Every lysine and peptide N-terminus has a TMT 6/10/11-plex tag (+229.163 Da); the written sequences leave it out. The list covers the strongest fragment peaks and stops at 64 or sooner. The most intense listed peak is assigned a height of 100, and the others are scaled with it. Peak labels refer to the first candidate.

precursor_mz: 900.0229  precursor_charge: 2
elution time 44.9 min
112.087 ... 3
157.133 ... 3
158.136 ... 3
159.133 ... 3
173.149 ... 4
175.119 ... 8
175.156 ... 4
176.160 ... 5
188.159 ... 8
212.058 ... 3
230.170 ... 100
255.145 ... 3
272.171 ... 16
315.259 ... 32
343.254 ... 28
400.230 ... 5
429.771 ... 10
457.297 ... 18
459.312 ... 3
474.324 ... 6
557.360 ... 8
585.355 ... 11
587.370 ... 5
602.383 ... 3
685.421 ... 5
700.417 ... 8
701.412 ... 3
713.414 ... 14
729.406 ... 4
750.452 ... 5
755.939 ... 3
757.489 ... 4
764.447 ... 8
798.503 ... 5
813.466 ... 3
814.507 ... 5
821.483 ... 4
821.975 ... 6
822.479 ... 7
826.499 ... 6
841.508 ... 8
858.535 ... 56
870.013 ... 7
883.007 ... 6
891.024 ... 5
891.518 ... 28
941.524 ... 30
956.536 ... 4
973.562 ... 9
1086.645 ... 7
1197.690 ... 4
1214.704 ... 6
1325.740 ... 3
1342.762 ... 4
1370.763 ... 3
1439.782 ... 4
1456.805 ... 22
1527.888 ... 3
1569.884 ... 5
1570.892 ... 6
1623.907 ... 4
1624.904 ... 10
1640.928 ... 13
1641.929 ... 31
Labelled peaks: y1 175.12; y2 272.17; y3 400.23; y4 757.49; y5 858.54; y5²⁺ 429.77; y6 973.56; y7 1086.65; y8 1214.70; y9 1342.76; y10 1456.81; b1 343.25; b2 457.30; b3 585.36; b4 713.41; b5 826.50; b6 941.52; b8²⁺ 700.42; b9 1527.89; b9²⁺ 764.45; y2-NH3 255.15; y5-NH3 841.51; y6-NH3 956.54; y9-NH3 1325.74; y10-NH3 1439.78; b9-NH3²⁺ 755.94; a1 315.26; a3 557.36; a4 685.42; a5 798.50; precursor-H2O²⁺ 891.02; precursor-NH3²⁺ 891.52; internal TK 459.31; internal TKQ 587.37; Imm-R-NH3 112.09; tag ion 230.17
Suggested sequence: INQQLDTKQPR (99%)
Molecular formula: C72[13C]8H137N21[15N]2O23
Monoisotopic mass: 1798.0467 Da
Intensity explained: 74%
Bonds covered: 10 of 10
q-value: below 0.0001
Measured neutral mass: 1798.031 Da

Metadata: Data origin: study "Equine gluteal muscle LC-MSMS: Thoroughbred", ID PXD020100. Organism: Equus caballus. Experimental condition: strain: Thoroughbred; material: gluteus medius muscle; mixed groups: 5 RER-susceptible and 5 control horses in one TMT11 multiplex. Digested with trypsin. Data acquired on Q Exactive HF.